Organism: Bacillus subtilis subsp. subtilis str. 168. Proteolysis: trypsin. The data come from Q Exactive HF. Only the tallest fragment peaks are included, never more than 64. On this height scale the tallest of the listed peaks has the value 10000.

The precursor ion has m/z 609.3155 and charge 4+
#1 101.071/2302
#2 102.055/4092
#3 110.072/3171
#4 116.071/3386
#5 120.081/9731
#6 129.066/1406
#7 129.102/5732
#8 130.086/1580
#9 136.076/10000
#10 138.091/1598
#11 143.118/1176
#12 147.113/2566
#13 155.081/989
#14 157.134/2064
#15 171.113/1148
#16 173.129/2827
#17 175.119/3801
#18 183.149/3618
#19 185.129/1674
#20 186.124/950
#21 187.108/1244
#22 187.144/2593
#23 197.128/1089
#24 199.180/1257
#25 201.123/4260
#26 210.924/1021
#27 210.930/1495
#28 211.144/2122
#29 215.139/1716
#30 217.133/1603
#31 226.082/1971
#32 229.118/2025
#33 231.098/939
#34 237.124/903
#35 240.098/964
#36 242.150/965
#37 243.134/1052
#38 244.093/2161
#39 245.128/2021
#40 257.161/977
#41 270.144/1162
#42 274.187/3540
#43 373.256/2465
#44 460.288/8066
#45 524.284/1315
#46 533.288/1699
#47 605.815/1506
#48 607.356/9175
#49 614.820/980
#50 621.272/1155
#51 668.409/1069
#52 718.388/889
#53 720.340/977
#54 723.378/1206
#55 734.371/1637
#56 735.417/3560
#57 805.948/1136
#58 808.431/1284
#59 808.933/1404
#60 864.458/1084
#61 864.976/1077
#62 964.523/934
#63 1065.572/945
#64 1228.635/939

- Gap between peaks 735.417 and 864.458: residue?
  The peaks are 129.041 apart, matching glutamate (E) with residue mass 129.043.

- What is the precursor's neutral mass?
  In daltons, 2433.233, from (m/z − 1.00728) × 4.

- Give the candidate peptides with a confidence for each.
  LSNISHAIQTYVENEQFSVVR - high

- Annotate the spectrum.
  y1 at 175.119, y2 at 274.187, y3 at 373.256, y4 at 460.288, y5 at 607.356, y6 at 735.417, y7 at 864.458, b2 at 201.123, b7 at 723.378, b9 at 964.523, b10 at 1065.572, b10 2+ at 533.288, b11 at 1228.635, b11 2+ at 614.820, y2-NH3 at 257.161, y6-NH3 at 718.388, b10-H2O 2+ at 524.284, b11-H2O 2+ at 605.815, a2 at 173.129, int AI-CO at 157.134, int AI at 185.129, int SV at 187.108, int EN-H2O at 226.082, int VE at 229.118, int IQ at 242.150, int EN at 244.093, Imm-Q at 101.071, Imm-E at 102.055, Imm-H at 110.072, Imm-F at 120.081, Imm-Y at 136.076

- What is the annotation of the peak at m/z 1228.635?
  You are looking at b11 at m/z 1228.635, which corresponds to the first 11 residues (LSNISHAIQTY), charge 1+.

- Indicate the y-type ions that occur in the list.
  y1, y2, y3, y4, y5, y6 and y7.